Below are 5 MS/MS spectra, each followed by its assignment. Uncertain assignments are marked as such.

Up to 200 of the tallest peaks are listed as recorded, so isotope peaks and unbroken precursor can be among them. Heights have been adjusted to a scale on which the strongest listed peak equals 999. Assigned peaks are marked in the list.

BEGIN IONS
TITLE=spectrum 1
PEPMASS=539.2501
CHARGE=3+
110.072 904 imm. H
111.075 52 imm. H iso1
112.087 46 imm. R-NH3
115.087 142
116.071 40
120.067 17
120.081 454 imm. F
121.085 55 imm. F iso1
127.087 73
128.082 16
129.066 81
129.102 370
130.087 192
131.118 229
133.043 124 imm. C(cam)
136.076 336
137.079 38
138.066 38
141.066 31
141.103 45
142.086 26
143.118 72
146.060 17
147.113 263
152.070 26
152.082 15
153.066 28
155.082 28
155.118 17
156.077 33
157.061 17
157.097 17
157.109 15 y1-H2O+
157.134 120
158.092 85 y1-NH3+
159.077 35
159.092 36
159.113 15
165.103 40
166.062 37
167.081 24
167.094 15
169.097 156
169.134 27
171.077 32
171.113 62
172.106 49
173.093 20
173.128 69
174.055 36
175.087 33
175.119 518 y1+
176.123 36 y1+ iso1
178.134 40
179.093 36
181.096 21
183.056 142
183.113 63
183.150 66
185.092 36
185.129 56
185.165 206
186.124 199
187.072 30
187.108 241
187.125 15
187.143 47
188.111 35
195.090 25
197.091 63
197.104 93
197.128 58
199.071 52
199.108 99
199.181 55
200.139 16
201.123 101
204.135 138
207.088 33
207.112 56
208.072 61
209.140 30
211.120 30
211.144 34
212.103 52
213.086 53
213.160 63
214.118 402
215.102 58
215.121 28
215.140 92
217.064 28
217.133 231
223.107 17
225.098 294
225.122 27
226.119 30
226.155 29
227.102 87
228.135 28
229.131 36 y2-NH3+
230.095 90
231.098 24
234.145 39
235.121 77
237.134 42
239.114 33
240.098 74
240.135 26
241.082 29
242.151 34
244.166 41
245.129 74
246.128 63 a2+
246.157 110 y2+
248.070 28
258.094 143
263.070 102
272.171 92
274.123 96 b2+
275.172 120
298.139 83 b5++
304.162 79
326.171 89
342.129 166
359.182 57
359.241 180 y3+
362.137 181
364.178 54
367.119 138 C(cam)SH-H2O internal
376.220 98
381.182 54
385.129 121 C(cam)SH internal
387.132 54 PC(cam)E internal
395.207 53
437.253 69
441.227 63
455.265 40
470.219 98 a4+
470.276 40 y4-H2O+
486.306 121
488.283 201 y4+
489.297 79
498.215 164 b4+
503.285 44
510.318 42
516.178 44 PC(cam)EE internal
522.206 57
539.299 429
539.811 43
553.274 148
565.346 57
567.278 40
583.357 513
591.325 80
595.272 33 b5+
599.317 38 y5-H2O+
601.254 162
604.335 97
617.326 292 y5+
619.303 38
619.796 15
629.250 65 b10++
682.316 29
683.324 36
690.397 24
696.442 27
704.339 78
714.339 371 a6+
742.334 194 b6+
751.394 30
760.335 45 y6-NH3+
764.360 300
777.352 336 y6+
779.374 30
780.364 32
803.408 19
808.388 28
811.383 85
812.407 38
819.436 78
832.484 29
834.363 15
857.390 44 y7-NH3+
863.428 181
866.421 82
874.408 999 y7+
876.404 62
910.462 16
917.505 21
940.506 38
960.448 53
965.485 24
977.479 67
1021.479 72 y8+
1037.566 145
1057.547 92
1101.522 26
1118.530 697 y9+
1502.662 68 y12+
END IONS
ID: LC(cam)SHPFPC(cam)EELAR (very high, 99%)
PTMs: carbamidomethylation on C2 and carbamidomethylation on C8
Error: +0.1 ppm
Bonds covered: 11 of 12
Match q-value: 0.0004

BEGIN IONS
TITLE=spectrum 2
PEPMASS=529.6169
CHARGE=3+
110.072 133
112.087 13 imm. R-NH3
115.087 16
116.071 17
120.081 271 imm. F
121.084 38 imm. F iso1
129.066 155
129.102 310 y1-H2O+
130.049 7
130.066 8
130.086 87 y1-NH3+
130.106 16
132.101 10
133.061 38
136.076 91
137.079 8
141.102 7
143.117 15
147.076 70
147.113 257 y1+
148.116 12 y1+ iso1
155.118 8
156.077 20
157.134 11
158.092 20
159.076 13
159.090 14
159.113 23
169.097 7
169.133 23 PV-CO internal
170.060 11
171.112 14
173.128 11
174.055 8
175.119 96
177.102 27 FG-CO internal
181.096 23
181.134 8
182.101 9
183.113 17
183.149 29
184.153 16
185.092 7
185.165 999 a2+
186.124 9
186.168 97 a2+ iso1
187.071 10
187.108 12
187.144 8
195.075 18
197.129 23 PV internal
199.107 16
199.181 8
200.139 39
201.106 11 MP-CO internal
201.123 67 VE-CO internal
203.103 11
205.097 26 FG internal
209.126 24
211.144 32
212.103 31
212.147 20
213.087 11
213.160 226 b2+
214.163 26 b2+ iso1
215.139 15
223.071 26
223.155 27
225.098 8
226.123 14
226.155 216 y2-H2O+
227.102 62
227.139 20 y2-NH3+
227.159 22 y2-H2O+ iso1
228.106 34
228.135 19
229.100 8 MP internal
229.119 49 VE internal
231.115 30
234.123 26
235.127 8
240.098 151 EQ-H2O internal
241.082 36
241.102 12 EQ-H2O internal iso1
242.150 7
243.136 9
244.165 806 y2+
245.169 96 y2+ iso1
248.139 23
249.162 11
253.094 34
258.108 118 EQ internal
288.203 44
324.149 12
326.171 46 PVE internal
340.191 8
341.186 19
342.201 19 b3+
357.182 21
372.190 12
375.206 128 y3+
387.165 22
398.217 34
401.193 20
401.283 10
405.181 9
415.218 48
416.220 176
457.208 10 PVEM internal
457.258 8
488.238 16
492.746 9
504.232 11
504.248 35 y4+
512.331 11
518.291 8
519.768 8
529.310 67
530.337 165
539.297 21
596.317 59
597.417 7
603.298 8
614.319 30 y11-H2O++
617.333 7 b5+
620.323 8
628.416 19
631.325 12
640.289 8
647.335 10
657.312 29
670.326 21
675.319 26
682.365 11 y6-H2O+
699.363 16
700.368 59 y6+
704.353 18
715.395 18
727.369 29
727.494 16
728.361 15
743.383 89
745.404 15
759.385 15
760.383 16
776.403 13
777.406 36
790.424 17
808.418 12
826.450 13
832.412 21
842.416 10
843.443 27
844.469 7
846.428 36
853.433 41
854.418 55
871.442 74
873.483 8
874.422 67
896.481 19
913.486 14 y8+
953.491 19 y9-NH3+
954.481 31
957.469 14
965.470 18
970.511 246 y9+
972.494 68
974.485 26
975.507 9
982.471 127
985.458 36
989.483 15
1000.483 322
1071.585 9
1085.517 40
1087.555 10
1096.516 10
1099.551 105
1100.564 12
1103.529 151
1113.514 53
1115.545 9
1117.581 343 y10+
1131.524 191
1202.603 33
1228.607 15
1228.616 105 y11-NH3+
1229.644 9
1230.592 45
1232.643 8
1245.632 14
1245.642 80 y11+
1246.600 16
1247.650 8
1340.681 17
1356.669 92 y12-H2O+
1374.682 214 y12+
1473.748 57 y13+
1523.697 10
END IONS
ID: LVEQFGGRPVEMPK (very high, 99%)
PTMs: none
Error: +0.1 ppm
Bonds covered: 11 of 13
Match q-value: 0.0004

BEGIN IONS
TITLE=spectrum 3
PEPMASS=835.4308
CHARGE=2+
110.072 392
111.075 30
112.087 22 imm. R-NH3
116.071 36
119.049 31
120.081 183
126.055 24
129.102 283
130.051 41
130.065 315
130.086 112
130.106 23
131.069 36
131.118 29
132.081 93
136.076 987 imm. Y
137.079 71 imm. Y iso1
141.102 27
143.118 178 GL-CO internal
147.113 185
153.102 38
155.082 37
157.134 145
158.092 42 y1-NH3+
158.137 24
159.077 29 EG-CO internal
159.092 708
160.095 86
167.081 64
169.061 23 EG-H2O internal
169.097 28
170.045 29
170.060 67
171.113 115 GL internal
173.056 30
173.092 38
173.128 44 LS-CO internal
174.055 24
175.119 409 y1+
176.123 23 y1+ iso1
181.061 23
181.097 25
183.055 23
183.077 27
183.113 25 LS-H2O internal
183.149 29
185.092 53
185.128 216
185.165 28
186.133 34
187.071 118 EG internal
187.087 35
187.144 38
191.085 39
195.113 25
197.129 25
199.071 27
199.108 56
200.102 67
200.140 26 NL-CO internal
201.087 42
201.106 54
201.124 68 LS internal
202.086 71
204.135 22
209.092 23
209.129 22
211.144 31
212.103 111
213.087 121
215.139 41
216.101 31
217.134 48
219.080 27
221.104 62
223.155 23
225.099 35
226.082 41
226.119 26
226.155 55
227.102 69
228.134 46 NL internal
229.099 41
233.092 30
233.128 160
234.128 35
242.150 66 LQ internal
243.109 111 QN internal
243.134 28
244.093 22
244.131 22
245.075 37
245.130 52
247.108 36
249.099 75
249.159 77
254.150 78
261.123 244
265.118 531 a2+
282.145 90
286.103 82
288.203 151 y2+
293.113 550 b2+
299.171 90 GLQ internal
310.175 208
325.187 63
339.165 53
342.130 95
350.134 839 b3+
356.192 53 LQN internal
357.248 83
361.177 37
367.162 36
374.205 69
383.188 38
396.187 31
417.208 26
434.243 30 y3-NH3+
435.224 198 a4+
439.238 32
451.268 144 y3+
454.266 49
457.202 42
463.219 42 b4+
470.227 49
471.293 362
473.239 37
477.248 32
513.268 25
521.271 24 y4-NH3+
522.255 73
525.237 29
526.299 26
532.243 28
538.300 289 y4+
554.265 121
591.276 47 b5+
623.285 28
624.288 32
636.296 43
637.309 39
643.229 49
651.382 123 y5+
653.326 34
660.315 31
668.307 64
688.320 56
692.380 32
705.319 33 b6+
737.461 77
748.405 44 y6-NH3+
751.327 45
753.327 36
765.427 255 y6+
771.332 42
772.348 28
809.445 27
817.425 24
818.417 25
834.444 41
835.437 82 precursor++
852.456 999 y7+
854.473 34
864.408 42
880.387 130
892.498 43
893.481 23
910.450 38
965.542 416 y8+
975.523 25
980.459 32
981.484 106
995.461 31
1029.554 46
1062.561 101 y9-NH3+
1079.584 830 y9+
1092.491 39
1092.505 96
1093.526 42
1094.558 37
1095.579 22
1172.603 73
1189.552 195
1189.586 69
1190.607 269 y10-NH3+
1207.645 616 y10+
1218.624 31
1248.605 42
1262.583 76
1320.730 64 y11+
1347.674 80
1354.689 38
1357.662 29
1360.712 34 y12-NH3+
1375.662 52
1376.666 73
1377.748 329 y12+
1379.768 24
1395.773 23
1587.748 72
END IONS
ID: YEGLQNLSNLSYLR (very high, 99%)
PTMs: none
Error: -0.1 ppm
Bonds covered: 12 of 13
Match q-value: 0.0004
Source protein: Uncharacterized protein LOC118266144 (LOC118266144, A0A9R0CZX3)
Taxon: Spodoptera frugiperda

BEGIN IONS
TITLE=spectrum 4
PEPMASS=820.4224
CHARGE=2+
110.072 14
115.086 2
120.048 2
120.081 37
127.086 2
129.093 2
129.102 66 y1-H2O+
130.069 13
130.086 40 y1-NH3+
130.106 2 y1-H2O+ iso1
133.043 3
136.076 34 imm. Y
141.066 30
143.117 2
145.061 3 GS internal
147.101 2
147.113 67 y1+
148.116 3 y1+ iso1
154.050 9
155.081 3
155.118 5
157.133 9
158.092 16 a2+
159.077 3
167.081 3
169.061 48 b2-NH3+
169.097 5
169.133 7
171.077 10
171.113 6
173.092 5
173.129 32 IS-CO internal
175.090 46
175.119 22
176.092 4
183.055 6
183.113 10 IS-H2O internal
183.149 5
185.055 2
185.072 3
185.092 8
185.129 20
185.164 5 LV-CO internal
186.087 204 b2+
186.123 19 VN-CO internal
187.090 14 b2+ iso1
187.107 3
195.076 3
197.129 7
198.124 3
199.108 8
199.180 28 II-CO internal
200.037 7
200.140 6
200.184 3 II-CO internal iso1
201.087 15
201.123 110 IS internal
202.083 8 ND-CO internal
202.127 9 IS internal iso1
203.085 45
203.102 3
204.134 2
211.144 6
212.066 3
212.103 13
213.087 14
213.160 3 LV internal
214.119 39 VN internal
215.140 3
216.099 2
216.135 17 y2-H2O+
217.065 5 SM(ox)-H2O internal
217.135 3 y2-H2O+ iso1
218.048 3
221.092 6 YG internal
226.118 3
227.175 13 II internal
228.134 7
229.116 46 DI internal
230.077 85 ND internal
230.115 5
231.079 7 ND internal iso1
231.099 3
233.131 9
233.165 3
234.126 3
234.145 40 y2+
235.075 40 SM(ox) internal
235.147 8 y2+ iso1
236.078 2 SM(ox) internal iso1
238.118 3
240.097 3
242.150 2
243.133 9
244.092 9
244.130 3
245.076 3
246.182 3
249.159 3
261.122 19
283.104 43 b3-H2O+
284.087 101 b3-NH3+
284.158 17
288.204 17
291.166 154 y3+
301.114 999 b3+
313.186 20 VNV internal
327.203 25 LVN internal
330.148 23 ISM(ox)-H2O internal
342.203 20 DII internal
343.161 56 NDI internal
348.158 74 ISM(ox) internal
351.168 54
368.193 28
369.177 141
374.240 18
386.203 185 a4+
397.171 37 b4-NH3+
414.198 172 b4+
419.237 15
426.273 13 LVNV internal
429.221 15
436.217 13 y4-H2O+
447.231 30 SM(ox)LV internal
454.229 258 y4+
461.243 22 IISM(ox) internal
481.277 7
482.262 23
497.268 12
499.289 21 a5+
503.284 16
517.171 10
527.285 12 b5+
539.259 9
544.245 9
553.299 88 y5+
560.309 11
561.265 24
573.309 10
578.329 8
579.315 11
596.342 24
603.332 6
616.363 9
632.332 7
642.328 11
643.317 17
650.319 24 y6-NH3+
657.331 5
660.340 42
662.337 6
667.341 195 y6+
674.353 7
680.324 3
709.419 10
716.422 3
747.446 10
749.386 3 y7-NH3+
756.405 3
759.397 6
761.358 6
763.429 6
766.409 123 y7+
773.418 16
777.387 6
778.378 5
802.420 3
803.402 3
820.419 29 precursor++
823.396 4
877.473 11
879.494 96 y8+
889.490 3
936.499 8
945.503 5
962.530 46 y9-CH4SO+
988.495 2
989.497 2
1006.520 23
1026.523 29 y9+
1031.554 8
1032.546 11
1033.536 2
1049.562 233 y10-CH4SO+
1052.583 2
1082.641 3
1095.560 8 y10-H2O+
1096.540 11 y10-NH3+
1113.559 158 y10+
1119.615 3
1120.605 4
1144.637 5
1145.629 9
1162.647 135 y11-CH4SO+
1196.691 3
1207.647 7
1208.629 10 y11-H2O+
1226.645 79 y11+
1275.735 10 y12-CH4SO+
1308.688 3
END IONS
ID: ANDIISM(ox)LVNVYGSK (very high, 99%)
PTMs: oxidation on M7
Error: +0.9 ppm
Bonds covered: 13 of 14
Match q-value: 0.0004

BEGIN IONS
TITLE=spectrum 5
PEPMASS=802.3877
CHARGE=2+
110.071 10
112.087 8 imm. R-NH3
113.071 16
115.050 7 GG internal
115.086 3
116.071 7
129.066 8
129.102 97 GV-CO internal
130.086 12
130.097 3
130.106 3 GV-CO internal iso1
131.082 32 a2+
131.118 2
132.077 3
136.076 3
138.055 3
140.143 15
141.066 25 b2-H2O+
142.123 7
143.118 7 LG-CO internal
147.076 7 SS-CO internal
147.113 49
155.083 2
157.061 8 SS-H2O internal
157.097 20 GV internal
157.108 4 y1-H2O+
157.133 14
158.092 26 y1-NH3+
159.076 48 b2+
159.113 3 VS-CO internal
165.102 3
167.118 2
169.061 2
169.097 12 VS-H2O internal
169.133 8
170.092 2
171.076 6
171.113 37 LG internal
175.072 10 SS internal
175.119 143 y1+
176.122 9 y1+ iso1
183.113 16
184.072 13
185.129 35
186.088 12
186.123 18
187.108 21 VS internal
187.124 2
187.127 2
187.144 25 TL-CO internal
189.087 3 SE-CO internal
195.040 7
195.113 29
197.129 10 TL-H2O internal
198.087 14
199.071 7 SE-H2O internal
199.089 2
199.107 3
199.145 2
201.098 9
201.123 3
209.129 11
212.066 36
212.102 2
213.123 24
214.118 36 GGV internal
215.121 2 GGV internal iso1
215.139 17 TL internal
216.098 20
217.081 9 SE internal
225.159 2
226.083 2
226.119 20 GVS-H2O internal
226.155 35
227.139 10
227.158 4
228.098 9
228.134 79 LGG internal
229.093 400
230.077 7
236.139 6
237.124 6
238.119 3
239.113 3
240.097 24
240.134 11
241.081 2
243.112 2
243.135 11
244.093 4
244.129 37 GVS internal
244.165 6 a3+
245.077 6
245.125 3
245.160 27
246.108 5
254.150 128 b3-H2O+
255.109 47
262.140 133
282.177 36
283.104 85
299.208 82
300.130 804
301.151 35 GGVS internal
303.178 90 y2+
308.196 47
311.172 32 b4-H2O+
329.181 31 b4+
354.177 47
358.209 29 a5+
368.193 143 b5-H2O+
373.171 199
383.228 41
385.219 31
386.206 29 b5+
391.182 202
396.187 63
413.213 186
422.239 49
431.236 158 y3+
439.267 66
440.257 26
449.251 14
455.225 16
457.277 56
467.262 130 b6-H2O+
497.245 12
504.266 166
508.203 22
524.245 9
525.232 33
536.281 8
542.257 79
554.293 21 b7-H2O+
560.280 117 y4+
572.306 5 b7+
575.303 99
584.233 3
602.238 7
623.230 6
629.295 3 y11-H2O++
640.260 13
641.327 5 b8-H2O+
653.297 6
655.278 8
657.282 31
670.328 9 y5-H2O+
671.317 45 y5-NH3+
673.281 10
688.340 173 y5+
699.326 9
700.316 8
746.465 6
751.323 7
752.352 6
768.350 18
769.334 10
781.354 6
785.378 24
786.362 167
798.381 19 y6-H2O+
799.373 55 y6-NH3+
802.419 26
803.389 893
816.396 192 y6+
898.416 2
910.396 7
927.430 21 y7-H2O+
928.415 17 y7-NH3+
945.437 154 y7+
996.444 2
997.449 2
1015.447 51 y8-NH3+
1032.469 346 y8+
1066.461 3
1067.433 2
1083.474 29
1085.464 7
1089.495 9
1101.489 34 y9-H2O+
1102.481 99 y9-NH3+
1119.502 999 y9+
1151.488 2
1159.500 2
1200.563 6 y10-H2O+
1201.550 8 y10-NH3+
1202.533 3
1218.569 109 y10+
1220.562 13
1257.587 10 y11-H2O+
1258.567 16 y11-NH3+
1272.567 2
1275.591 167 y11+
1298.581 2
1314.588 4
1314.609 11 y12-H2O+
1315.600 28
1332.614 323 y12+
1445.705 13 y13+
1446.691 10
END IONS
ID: GTLGGVSSEQQEQQR (low, 50%); alternatively GTIGGVSSEQQEQQR (low, 50%)

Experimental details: Species listed for the study: Spodoptera frugiperda and Trichoplusia ni. Protein digestion was performed with trypsin. The peak lists were processed by MaxQuant, which moves fragments of known charge to their 1+ m/z.